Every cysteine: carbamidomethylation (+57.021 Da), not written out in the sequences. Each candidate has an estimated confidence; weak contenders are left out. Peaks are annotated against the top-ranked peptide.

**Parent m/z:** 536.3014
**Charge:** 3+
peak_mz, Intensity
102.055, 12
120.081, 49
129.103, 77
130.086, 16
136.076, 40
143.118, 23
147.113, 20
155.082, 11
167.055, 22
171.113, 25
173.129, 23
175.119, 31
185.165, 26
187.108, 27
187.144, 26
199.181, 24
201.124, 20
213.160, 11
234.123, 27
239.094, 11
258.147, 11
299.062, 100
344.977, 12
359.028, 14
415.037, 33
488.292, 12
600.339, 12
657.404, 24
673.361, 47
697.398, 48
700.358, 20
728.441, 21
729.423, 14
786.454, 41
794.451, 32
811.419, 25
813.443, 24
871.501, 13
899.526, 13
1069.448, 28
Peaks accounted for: y1 +R at 175.119; y5 at 600.339; y6 +P at 697.398; y7 +P at 794.451; b6 at 700.358; b7 +L at 813.443; a2 at 187.144
Hits: {"LTDDRVLPPLTNPR": "90%"}
Mods: none
Elemental formula: C70H119N21O22
Precursor mass error: -0.9 ppm
Matched intensity: 18%
Protein's organism: Trypanosoma brucei
Order not fixed by the main ion series: L1-V6, L10-P13

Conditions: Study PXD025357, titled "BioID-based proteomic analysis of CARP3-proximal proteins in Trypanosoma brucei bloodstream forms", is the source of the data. organism=Trypanosoma brucei. Sample conditions: material: cells; time: bloodstream form. Digestion protease: trypsin. Source instrument: Q Exactive. The peak lists were processed by MaxQuant, which moves fragments of known charge to their 1+ m/z.